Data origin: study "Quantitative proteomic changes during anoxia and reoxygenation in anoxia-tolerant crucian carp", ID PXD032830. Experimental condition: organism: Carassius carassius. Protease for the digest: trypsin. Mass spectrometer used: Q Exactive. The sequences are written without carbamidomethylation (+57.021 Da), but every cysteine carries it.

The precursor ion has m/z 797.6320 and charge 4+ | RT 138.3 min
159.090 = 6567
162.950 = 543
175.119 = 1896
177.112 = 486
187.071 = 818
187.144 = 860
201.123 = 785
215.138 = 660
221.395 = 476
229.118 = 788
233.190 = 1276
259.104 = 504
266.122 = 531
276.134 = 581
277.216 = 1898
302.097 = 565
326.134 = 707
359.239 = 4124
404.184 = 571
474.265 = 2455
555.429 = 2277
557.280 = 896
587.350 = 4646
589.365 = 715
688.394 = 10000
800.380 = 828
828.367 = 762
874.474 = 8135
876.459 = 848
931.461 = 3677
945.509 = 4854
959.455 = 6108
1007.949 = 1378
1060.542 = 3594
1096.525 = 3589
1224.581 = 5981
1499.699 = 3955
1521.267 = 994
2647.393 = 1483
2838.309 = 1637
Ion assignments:
175.119 y1 +R
359.239 y3 +AL
474.265 y4 +D
587.350 y5 +L
688.394 y6 +T
874.474 y7 +W
945.509 y8 +A
1060.542 y9 +D
959.455 b8
1096.525 b9 +H
1224.581 b10 +Q
1499.699 b12 +FQ
1007.949 b17(2+)
828.367 b7-H2O
931.461 a8
187.071 internal DA
187.144 internal TL-CO
201.123 internal SL
215.138 internal TL
229.118 internal DI
266.122 internal HQ
276.134 internal QF
302.097 internal DAD
159.090 imm. W
Top candidate: RLEEACSLHQFQVDADDIDAWTLDALR, 99%
Elemental formula: C137H211N39O47S
Calculated mass: 3186.5040 Da
Precursor mass error: -1.6 ppm
Observed mass: 3186.499 Da